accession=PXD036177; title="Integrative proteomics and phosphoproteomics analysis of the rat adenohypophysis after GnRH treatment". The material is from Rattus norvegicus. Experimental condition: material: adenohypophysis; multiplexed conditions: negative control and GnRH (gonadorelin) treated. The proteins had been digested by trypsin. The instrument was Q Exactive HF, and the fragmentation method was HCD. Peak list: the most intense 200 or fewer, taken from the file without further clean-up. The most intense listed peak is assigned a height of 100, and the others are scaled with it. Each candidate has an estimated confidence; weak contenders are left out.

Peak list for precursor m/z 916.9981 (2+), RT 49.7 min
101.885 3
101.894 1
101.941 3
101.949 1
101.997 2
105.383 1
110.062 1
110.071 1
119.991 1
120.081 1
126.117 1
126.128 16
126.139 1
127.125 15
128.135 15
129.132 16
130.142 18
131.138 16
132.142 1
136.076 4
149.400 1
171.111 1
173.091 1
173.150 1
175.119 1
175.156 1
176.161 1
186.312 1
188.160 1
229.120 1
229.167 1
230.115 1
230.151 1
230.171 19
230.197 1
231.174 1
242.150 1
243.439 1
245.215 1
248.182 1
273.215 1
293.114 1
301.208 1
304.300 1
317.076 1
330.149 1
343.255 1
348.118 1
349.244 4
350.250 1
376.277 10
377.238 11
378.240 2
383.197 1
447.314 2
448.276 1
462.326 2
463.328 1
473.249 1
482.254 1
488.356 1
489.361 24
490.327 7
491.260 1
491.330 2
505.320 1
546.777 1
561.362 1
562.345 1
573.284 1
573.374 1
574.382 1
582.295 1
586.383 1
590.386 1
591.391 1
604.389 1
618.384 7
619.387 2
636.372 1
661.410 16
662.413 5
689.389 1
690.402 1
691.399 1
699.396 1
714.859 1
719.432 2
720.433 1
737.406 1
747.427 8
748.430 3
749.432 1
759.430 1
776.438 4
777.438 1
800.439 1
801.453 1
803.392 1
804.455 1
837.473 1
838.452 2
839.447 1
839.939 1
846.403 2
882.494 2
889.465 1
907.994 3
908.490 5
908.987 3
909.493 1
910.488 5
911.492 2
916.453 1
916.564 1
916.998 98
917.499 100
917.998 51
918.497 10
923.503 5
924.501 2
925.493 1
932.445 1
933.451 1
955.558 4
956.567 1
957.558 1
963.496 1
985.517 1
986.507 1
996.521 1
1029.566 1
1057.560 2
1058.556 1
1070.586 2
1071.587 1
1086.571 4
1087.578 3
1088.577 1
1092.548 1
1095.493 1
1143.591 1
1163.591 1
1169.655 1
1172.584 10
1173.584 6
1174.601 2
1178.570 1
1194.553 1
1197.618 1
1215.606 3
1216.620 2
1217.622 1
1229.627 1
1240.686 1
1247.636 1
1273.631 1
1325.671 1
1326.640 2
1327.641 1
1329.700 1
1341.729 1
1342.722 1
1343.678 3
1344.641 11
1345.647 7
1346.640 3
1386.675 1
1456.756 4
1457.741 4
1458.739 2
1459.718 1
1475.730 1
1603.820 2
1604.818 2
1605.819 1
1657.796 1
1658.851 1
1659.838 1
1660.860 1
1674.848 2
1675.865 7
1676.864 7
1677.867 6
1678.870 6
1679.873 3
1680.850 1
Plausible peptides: {"[TMT6plex]-FLQEYFDGN[Deamidated]LK[TMT6plex]": 0.99}
Modifications: a TMT 6/10/11-plex tag on the N-terminus, deamidation on N9 and a TMT 6/10/11-plex tag on K11 | Formula: C81[13C]8H131N15[15N]2O24 | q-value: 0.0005 | Organism: Rattus norvegicus | Precursor neutral mass: 1831.982 Da
Fragment ions: 376.277 -> y1, 489.361 -> y2, 604.389 -> y3, 661.410 -> y4, 776.438 -> y5, 923.503 -> y6, 1086.571 -> y7, 1215.606 -> y8, 1343.678 -> y9, 1456.756 -> y10, 377.238 -> b1, 490.327 -> b2, 618.384 -> b3, 747.427 -> b4, 910.488 -> b5, 1057.560 -> b6, 1172.584 -> b7, 1344.641 -> b9, 586.383 -> y3-H2O, 1197.618 -> y8-H2O, 1325.671 -> y9-H2O, 1326.640 -> b9-H2O, 349.244 -> a1, 462.326 -> a2, 590.386 -> a3, 719.432 -> a4, 882.494 -> a5, 1029.566 -> a6, 907.994 -> parent-H2O++, 908.490 -> parent-NH3++, 916.998 -> parent++, 229.120 -> internal N[Deamidated]L, 242.150 -> internal LQ, 293.114 -> internal EY, 120.081 -> F immonium, 136.076 -> Y immonium, 230.171 -> tag ion, 126.117 -> tag reporter, 126.128 -> tag reporter, 127.125 -> tag reporter, 128.135 -> tag reporter, 129.132 -> tag reporter, 130.142 -> tag reporter, 131.138 -> tag reporter, 132.142 -> tag reporter M+1, 231.174 -> tag ion M+1, 350.250 -> a1 M+1, 378.240 -> b1 M+1, 463.328 -> a2 M+1, 491.330 -> b2 M+1, 591.391 -> a3 M+1, 619.387 -> b3 M+1, 662.413 -> y4 M+1, 720.433 -> a4 M+1, 748.430 -> b4 M+1, 749.432 -> b4 M+2, 777.438 -> y5 M+1, 908.987 -> parent-NH3++ M+1, 909.493 -> parent-NH3++ M+2, 911.492 -> b5 M+1, 917.499 -> parent++ M+1, 917.998 -> parent++ M+2, 918.497 -> parent++ M+3, 924.501 -> y6 M+1, 1058.556 -> b6 M+1, 1087.578 -> y7 M+1, 1088.577 -> y7 M+2, 1173.584 -> b7 M+1, 1216.620 -> y8 M+1, 1217.622 -> y8 M+2, 1327.641 -> b9-H2O M+1, 1345.647 -> b9 M+1, 1346.640 -> b9 M+2